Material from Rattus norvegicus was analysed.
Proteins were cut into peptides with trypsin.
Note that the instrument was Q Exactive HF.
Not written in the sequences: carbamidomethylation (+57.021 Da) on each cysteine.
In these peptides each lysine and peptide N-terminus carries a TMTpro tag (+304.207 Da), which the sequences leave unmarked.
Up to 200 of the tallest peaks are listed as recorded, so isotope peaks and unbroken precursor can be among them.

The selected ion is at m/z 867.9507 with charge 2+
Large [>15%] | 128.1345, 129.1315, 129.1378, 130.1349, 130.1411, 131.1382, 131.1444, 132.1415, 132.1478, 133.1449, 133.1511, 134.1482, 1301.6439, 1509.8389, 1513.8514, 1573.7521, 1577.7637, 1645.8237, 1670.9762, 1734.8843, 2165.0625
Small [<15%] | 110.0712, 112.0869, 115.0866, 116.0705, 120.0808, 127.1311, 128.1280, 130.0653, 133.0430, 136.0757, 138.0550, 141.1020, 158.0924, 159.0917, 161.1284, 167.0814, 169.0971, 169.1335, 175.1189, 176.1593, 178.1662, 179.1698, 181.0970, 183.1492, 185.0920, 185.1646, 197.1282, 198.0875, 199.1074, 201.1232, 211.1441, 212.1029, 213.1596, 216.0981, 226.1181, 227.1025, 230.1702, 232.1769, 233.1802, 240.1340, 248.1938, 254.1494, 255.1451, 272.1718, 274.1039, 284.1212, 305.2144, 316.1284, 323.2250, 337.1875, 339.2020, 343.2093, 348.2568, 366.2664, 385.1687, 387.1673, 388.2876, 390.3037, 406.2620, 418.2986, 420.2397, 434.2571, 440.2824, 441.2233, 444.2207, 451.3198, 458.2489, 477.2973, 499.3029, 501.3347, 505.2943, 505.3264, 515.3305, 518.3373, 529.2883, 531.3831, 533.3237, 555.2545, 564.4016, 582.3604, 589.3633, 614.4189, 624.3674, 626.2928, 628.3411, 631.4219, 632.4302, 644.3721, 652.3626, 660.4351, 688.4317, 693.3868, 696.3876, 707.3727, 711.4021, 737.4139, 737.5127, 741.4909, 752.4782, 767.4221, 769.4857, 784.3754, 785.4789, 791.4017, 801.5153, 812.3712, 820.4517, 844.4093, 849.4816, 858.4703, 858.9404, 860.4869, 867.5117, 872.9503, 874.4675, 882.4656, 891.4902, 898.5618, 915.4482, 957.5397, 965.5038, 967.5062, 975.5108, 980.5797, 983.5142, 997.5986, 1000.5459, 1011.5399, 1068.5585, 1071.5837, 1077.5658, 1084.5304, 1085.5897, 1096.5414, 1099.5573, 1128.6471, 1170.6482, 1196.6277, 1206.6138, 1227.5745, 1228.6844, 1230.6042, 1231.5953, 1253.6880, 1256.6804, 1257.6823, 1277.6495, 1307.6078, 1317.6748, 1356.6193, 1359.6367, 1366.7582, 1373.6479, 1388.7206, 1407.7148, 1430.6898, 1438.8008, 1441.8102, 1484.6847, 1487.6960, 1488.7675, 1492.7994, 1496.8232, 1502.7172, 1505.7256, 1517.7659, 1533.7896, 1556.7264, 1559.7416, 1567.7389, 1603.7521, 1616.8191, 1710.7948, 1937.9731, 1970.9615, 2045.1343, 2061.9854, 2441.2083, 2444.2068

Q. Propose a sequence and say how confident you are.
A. EAFPAAWEAWPR (almost certain)

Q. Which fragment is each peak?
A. reporter (131.14); reporter (132.14); reporter (128.13); reporter (129.13); reporter (130.13); reporter (129.14); reporter (130.14); reporter (133.14); reporter (134.15); reporter (132.15); reporter (131.14); reporter (133.15); parent (1734.88); y11 (1301.64); b3 (652.36); y4 (529.29); y1 (175.12); intact tag (305.21); b1 (434.26); b2 (505.29); W immonium (159.09); b6 (891.49); F immonium (120.08); y2-NH3 (255.15); y2 (272.17); y10 (1230.60); b5 (820.45); a3 (624.37); b8 (1206.61); a1 (406.26); b9 (1277.65); y7 (915.45); y6 (844.41); b7 (1077.57); y1-NH3 (158.09); reporter (128.13); reporter (127.13); y3 (458.25); a2 (477.30); parent-H2O²⁺ (858.94); y3-NH3 (441.22); R-NH3 immonium (112.09)

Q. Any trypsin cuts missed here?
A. No site was missed.

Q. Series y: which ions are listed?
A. y1, y2, y3, y4, y6, y7, y10 and y11.

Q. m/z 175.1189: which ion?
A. m/z 175.1189, ion y1, the last residue (R), charge 1+.